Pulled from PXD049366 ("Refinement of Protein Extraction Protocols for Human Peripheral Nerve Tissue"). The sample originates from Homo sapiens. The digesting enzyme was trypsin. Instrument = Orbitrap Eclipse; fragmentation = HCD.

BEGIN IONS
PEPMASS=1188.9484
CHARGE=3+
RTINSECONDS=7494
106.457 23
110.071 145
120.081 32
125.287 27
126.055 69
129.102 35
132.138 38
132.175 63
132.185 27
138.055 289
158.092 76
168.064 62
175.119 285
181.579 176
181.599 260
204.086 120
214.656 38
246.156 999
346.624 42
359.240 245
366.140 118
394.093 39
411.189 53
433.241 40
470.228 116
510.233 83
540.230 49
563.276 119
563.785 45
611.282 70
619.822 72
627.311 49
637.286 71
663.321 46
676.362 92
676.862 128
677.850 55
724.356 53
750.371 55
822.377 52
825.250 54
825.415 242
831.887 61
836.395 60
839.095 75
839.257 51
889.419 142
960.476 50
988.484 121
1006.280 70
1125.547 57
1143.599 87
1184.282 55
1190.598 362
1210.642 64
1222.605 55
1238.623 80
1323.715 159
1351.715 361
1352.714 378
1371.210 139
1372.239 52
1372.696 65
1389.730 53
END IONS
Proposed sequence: SGNTFRPEVHLLPPPSEELALNELVTLTC(triox)LAR, low
Observed mass: 3563.823 Da
Peaks accounted for:
imm H 110.07
imm F 120.08
y1-NH3 158.09
y1 175.12
y2 246.16
y3 359.24
internal-PPSE 411.19
y4 510.23
internal-PPSEE 540.23
b10 2+ 563.28
y5 611.28
b11 2+ 619.82
internal-PPPSEE 637.29
b6 663.32
b12 2+ 676.36
b12 2+ isotope 676.86
y6 724.36
y7 825.42
b8 889.42
b9 988.48
b10 1125.55
b11 1238.62
a12 1323.72
b12 1351.72
b12 isotope 1352.71